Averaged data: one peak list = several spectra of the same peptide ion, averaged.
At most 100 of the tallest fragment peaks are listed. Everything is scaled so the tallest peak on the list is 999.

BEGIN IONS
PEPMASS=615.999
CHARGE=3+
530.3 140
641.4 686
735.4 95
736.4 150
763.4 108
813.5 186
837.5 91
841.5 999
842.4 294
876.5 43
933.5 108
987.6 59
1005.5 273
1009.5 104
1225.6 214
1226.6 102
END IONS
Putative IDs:
- RLENQLSPATDVAVVPH (probable, 90%)
Formula: C80H132N24O26 | Theoretical neutral mass: 1844.9745 Da | Explained intensity: 86% | Bond coverage: 5 of 16 | Order not shown by the fragments: R1-Q5, L6-S7, P8-A9, V12-H17
Explained peaks: {"b7": 841.5, "b5": 641.4, "b7 iso1": 842.4, "y10": 1005.5, "b11": 1225.6, "a7": 813.5, "y7": 736.4, "b9": 1009.5, "b11 iso1": 1226.6, "y8": 837.5, "y10-H2O": 987.6}

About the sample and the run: Sampled organism(s): Escherichia coli. Fragmentation method: HCD. Fragments were measured at unit resolution, so match them within 0.5 m/z.